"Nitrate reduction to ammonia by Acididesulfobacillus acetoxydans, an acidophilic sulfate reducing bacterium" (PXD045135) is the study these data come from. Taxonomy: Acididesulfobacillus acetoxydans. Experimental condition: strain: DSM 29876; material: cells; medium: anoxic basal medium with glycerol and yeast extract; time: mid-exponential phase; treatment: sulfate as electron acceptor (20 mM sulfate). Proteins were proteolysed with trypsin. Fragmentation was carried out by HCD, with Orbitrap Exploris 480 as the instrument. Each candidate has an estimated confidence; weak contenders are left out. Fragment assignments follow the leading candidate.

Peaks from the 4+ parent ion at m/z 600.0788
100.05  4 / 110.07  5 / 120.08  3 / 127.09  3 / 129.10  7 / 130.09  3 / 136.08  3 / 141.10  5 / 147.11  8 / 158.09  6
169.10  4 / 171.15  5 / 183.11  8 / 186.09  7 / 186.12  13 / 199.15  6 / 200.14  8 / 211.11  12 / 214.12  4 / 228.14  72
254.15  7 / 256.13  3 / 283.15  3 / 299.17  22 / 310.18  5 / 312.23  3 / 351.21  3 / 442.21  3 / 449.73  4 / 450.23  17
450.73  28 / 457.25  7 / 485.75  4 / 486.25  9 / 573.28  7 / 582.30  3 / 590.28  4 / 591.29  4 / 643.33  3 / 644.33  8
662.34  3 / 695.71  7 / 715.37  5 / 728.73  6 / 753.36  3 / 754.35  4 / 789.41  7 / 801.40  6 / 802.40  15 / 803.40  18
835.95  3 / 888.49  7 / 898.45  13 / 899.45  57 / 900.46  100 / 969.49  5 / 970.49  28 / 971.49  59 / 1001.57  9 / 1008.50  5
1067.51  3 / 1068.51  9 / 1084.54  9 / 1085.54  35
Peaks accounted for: y1 +K (147.11); y9 (1008.50); y10(2+) +H (573.28); y15(2+) (835.95); y19(3+) (695.71); y20(3+) +V (728.73); b2 +NV (214.12); y1-18 (129.10); y1-17 (130.09); y2-18 (200.14); b6-17 (582.30); a2 (186.12); H immonium (110.07); F immonium (120.08)
Call: NVVTANKDLLALHGEELFNTAK
Match probability: 90%
Not ruled out: none
Bonds covered: 6 of 21
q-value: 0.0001
Measured neutral mass: 2396.286 Da
Order taken from the database: N1-V2, T4-K7, D8-L12, G14-A21
Further peaks fit a co-eluting peptide: INAPSAWFYK (2+, m/z 598.81): b2 (228.14); b3 (299.17); y2 (310.18); y3 (457.25); y4 (643.33); y6 (801.40); y7 (898.45); y8 (969.49)